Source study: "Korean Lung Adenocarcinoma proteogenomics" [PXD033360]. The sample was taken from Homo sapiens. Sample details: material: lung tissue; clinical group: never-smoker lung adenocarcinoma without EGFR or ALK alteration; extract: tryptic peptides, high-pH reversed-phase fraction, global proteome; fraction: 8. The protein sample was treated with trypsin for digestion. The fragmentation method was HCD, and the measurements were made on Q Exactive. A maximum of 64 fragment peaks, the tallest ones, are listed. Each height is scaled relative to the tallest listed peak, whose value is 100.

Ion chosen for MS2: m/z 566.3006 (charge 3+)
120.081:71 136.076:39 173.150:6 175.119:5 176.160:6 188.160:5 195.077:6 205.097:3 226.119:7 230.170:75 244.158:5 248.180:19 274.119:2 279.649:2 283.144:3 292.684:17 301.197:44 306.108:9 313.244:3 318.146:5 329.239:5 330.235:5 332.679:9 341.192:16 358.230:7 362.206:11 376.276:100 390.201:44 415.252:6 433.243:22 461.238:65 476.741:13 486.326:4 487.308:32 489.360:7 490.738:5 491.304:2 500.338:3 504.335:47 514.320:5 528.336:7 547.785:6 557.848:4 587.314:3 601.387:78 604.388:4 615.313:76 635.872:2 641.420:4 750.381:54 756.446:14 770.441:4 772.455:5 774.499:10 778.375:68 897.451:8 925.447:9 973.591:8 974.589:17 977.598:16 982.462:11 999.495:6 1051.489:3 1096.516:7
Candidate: [+229.1629]-C[+57.0215]APGYFGNPQK[+229.1629] - 0.99
PTMs: a TMT 6/10/11-plex tag on the N-terminus, carbamidomethylation on C1 and a TMT 6/10/11-plex tag on K11; Monoisotopic mass: 1695.8809 Da; Error: -0.5 ppm; Matched intensity: 78%; Bond coverage: 9 of 10; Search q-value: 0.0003; Neutral mass: 1695.880 Da
Interpreted peaks:
120.08,imm. F
136.08,imm. Y
205.10,int. FG
226.12,int. PQ
230.17,cleaved tag
244.16,y2-NH3++
292.68,y3-NH3++
301.20,y3++
318.15,int. PGY
362.21,a1
376.28,y1
390.20,b1
433.24,a2
461.24,b2
486.33,y2-H2O
487.31,y2-NH3
504.34,y2
587.31,a4
601.39,y3
615.31,b4
750.38,a5
772.46,y5
778.38,b5
897.45,a6
925.45,b6
982.46,b7
1096.52,b8